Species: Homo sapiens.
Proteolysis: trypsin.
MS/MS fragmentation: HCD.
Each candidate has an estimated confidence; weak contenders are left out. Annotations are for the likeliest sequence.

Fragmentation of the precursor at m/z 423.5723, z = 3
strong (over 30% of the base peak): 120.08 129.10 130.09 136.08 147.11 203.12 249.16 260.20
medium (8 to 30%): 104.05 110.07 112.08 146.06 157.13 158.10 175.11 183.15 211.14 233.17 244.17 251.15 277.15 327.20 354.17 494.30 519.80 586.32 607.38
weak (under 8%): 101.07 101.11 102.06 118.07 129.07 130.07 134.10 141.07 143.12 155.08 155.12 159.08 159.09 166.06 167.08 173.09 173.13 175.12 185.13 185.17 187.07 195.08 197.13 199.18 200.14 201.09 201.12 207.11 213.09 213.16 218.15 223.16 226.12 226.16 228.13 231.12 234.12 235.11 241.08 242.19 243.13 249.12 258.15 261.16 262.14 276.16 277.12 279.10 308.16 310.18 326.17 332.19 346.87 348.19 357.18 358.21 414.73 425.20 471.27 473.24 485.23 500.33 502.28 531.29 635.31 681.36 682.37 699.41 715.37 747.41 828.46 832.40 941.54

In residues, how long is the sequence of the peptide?
Length: 11 residues.

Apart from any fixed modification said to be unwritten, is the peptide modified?
Yes, it has deamidation on N8.

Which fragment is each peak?
  147.11 y1 +K
  244.17 y2 +P
  358.21 y3 +N
  473.24 y4 +N[Deamidated]
  715.37 y6 +NK
  828.46 y7 +L
  414.73 y7++
  941.54 y8 +L
  471.27 y8++
  519.80 y9++ +P
  346.87 y9+++
  231.12 b2 +MV
  129.10 y1-H2O
  130.09 y1-NH3
  226.16 y2-H2O
  203.12 a2
  101.11 Imm-K
  104.05 Imm-M

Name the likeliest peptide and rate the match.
{"MVPLLNKN[Deamidated]NPK": "90%", "MVPLLN[Deamidated]KNNPK": "5%"}
Too few site-determining ions to place the modification firmly.